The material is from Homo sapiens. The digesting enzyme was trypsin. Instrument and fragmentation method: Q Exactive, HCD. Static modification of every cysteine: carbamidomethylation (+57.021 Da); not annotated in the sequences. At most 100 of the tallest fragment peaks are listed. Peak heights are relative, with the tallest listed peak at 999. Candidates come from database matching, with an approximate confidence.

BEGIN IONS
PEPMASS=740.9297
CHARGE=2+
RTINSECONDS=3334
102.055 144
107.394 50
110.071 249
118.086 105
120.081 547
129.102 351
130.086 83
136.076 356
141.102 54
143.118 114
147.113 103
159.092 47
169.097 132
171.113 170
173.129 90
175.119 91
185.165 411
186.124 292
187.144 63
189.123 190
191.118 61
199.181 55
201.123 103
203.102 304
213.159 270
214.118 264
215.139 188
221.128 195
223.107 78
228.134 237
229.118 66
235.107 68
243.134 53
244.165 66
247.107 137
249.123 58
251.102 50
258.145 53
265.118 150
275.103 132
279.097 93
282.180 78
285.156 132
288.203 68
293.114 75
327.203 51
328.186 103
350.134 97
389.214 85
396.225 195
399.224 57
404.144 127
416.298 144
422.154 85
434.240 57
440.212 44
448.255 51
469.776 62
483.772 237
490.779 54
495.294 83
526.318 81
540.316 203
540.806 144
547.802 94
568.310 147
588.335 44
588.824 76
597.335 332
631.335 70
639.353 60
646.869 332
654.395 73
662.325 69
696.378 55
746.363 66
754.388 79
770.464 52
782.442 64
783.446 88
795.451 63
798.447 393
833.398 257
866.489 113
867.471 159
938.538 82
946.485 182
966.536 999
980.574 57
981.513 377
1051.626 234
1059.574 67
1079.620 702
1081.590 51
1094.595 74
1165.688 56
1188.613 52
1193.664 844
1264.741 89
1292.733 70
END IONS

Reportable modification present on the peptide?
No modifications to list.

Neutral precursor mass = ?
The calculation (m/z − 1.00728) × 2 returns 1479.845 Da.

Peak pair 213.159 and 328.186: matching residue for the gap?
Difference 115.027, in line with aspartate (D) (residue mass 115.027).

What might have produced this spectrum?
VLDAVRGSPAINVAV (prob. 0.99)

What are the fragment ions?
118.086 y1 | 189.123 y2 | 213.159 b2 | 328.186 b3 | 399.224 b4 | 654.395 b6 | 798.447 b8 | 448.255 b9(2+) | 966.536 b10 | 483.772 b10(2+) | 1079.620 b11 | 540.316 b11(2+) | 1193.664 b12 | 597.335 b12(2+) | 1292.733 b13 | 646.869 b13(2+) | 171.113 y2-18 | 588.335 b12-18(2+) | 588.824 b12-17(2+) | 185.165 a2 | 938.538 a10 | 1051.626 a11 | 1264.741 a13 | 282.180 int PAI | 285.156 int NVA | 327.203 int INV | 396.225 int PAIN | 495.294 int PAINV

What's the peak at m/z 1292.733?
The m/z 1292.733 peak is b13, meaning the first 13 residues (VLDAVRGSPAINV), charge 1+.

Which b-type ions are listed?
b2, b3, b4, b6, b8, b9, b10, b11, b12 and b13.

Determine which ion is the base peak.
The signal at m/z 966.536 corresponds to b10, namely the first 10 residues (VLDAVRGSPA), charge 1+.

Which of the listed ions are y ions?
y1 and y2.